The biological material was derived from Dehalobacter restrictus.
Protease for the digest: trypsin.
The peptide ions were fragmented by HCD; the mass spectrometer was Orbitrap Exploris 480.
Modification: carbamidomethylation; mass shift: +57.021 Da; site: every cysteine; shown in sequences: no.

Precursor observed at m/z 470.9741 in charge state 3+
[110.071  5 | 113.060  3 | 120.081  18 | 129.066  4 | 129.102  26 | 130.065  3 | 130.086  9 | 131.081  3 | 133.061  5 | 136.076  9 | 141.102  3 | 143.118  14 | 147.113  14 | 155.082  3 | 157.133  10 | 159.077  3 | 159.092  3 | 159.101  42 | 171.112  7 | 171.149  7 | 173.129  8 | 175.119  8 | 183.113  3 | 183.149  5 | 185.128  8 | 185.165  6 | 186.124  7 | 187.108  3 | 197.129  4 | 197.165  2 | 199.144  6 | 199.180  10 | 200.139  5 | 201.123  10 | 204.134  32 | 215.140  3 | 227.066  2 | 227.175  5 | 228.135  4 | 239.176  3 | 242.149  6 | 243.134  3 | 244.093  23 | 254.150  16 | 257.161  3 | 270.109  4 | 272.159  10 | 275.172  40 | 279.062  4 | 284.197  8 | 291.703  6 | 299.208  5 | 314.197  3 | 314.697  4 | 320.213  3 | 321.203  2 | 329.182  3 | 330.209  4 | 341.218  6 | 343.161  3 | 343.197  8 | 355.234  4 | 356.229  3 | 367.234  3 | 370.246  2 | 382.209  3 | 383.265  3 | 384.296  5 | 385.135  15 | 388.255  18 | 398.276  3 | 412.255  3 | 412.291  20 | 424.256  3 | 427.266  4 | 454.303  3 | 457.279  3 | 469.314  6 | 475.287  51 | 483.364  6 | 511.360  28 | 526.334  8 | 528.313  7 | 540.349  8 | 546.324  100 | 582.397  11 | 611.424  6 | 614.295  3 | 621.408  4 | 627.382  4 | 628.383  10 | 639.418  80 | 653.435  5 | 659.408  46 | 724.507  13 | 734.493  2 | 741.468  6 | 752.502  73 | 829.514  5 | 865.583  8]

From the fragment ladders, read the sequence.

Since the precursor at m/z 470.9741 has charge 3+, its neutral mass is 1409.900 Da.

y series from the C-terminal end, starting value H2O + H+ (19.018):
y1 147.113: +128.095 = K
y2 204.134: +57.021 = G
y3 275.172: +71.038 = A
y4 388.255: +113.083 = L/I
y5 475.287: +87.032 = S
y6 546.324: +71.037 = A
y7 659.408: +113.084 = L/I
y9 829.514: +170.106 = a gap, perhaps A + V, or G + L/I
From the last y ion to the whole peptide (MH+): 581.39 = a gap, left open

b ions in order from the N-terminus, measured from a proton (1.007):
b2 186.124: +185.117 = a gap, perhaps G + K
b3 299.208: +113.084 = L/I
b4 412.291: +113.083 = L/I
b5 511.360: +99.069 = V
b6 582.397: +71.037 = A
b7 639.418: +57.021 = G
b8 752.502: +113.084 = L/I
b9 865.583: +113.081 = L/I

These singly charged ions give only part of the sequence: [185.117 Da]LLVAGLLASLAGK. Any L could be I.

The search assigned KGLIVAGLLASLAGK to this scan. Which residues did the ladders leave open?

- KG: calculated 185.116, observed 185.117
The whole peptide comes to 1409.897 Da, against 1409.900 measured.

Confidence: confident
Peak labels:
m/z 147.113: y1 +K
m/z 204.134: y2 +G
m/z 275.172: y3 +A
m/z 388.255: y4 +L
m/z 475.287: y5 +S
m/z 546.324: y6 +A
m/z 659.408: y7 +L
m/z 330.209: y7^2
m/z 829.514: y9 +GL
m/z 186.124: b2 +KG
m/z 299.208: b3 +L
m/z 412.291: b4 +I
m/z 511.360: b5 +V
m/z 582.397: b6 +A
m/z 291.703: b6^2
m/z 639.418: b7 +G
m/z 320.213: b7^2
m/z 752.502: b8 +L
m/z 865.583: b9 +L
m/z 129.102: y1-18
m/z 130.086: y1-17
m/z 187.108: y2-17
m/z 257.161: y3-18
m/z 370.246: y4-18
m/z 457.279: y5-18
m/z 528.313: y6-18
m/z 321.203: y7-18^2
m/z 141.102: b3-18^2
m/z 621.408: b7-18
m/z 734.493: b8-18
m/z 384.296: a4
m/z 483.364: a5
m/z 611.424: a7
m/z 724.507: a8
m/z 129.066: int. AG
m/z 131.081: int. AS-28
m/z 143.118: int. GL-28
m/z 157.133: int. LA-28
m/z 159.077: int. AS
m/z 171.112: int. GL
m/z 173.129: int. SL-28
m/z 183.113: int. SL-18
m/z 185.128: int. LA
m/z 199.180: int. LI-28
m/z 201.123: int. SL
m/z 227.175: int. LI
m/z 228.135: int. VAG
m/z 242.149: int. AGL
m/z 254.150: int. LAS-18
m/z 272.159: int. LAS
m/z 284.197: int. GLI
m/z 329.182: int. SLAG
m/z 341.218: int. IVAG
m/z 343.197: int. ASLA
m/z 355.234: int. AGLL
m/z 383.265: int. GLIV